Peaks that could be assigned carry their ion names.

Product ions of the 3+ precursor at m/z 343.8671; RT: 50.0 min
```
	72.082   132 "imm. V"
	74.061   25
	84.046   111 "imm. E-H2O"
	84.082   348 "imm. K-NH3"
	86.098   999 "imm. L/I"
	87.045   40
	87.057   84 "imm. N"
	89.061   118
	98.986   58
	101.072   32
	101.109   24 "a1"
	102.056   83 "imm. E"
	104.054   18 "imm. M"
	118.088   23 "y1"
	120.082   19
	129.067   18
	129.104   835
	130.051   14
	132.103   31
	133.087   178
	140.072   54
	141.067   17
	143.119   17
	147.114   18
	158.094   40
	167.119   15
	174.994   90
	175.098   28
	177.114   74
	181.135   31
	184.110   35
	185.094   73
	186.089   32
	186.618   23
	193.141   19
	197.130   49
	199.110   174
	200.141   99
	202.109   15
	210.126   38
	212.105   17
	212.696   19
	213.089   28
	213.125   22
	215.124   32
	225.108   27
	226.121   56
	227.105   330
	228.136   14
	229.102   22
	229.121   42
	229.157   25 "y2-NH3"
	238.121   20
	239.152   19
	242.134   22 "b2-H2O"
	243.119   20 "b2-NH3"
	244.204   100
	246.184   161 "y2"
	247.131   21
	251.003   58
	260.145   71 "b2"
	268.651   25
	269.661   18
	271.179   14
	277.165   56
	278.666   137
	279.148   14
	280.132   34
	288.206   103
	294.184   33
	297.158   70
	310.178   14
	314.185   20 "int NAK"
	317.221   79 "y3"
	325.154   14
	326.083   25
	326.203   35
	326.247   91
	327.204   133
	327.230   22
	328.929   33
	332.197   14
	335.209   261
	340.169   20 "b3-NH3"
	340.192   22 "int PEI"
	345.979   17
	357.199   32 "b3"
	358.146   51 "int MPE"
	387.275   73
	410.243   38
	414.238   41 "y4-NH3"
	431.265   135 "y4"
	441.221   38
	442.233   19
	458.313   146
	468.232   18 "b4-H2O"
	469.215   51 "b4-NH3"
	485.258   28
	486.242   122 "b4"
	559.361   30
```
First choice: KMPEINAKV
Match confidence: secure, 99%
Intensity explained: 37%
Bond coverage: 7 of 8
Protein's organism: Homo sapiens
Neutral mass: 1028.579 Da
Residues the ladder does not order: K1-M2

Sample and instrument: Organism: Homo sapiens. There was no protease digestion in this experiment. How were the spectra acquired? On Q Exactive HF, using HCD.